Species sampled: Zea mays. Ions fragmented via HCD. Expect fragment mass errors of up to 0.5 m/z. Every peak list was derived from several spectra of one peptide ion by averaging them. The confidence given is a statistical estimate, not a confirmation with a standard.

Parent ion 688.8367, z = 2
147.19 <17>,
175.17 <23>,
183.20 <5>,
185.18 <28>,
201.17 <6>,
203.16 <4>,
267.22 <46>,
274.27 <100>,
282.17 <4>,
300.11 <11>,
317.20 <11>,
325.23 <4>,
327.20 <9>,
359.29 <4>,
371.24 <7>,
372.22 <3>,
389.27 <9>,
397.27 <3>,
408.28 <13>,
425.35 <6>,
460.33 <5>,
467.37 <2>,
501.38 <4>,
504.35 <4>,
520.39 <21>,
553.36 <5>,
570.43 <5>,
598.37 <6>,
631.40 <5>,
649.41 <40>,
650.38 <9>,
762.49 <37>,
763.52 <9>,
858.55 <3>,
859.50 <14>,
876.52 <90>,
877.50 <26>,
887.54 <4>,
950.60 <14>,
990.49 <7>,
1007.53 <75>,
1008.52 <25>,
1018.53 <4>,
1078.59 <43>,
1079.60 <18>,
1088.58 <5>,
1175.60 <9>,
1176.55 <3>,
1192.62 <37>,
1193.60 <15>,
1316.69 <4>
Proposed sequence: ALNAMNLEMDVR
Match probability: 0.99
Molecular formula: C56H97N17O19S2 | Theoretical neutral mass: 1375.6588 Da | Backbone bonds with an ion: 10 of 11 | Order not fixed by the main ion series: A1-L2
Ion assignments: y2 (274.27); y7 (876.52); y8 (1007.53); y9 (1078.59); y5 (649.41); y6 (762.49); y10 (1192.62); b2 (185.18); y7 M+1 (877.50); y8 M+1 (1008.52); y1 (175.17); y4 (520.39); y9 M+1 (1079.60); y10 M+1 (1193.60); y7-NH3 (859.50); y3 (389.27); y6 M+1 (763.52); y5 M+1 (650.38); y10-NH3 (1175.60); y8-NH3 (990.49); y3-H2O (371.24); b6-NH3 (598.37); y5-H2O (631.40); b3-NH3 (282.17); y8^2 (504.35); b5 (501.38); y10-NH3 M+1 (1176.55); y7-H2O (858.55)